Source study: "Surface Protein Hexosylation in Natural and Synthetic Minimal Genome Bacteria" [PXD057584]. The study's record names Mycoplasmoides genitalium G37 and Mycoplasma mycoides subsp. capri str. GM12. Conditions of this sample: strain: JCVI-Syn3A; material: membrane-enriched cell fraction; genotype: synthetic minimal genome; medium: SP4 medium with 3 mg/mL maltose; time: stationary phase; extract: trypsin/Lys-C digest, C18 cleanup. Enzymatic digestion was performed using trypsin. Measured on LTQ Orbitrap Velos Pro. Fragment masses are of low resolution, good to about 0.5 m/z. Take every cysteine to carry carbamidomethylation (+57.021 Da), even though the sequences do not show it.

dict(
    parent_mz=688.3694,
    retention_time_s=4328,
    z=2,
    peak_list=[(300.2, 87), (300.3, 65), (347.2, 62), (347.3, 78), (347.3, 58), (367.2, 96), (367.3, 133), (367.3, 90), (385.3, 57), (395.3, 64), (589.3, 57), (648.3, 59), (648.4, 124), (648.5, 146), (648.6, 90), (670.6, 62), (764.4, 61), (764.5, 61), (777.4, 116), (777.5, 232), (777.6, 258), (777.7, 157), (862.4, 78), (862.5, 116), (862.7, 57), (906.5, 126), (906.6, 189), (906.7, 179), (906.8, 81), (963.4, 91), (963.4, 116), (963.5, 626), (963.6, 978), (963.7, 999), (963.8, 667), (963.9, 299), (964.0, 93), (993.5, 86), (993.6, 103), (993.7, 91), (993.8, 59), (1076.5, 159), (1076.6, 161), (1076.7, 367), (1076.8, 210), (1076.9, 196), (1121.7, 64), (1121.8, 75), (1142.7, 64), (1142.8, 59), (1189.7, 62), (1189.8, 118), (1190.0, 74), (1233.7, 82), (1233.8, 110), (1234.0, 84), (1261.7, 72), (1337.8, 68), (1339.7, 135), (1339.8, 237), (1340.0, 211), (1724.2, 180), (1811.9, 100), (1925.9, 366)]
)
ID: EGLIGEESTILSK
How sure: good, 90%
Theoretical neutral mass: 1374.7242 Da; Mass error: +0.0 ppm; Explained intensity: 23%; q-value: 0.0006; Peptide ends: one end was not made by the enzyme; Order not shown by the fragments: E1-G2, S8-I10, S12-K13
Peak annotations: y9 = 963.7 | y10 = 1076.7 | y7 = 777.6 | y8 = 906.6 | y6 = 648.5 | y11 = 1189.8 | b3 = 300.2 | y3 = 347.3 | b11 = 1142.7 | b4-H2O = 395.3 | a4 = 385.3